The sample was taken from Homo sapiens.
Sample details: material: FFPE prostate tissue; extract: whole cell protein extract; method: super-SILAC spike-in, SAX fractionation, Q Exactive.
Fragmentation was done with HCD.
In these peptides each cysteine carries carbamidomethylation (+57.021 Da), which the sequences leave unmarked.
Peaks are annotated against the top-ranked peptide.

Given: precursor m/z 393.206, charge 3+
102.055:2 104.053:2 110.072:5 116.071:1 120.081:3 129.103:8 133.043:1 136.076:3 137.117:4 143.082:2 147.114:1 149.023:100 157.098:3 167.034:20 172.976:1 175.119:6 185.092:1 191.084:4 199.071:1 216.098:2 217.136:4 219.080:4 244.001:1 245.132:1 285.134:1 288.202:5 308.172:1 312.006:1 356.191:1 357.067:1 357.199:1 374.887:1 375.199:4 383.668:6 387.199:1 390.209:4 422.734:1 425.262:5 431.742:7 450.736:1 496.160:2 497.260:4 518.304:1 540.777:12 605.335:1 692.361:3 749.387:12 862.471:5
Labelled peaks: 175.119 -> y_1 +R; 390.209 -> y_3 +NT; 518.304 -> y_4 +K; 605.335 -> y_5 +S; 692.361 -> y_6 +S; 749.387 -> y_7 +G; 375.199 -> y_7²⁺; 862.471 -> y_8 +L; 431.742 -> y_8²⁺; 497.260 -> y_9²⁺ +M; 540.777 -> y_10²⁺ +S; 185.092 -> b_2 +PS; 422.734 -> y_8-H2O²⁺; 157.098 -> a_2; 387.199 -> prec-H2O³⁺; 104.053 -> imm(M)
Top candidate: PSMLGSSKNTR
Confidence: confident, 99%
PTMs: none
Molecular formula: C47H84N16O17S
Matched intensity: 25%
Bond coverage: 9 of 10
From protein: Ras-related protein Rab-3B (RAB3B, P20337)
Position in protein: 195-205
Organism: Homo sapiens
Residues the ladder does not order: N9-T10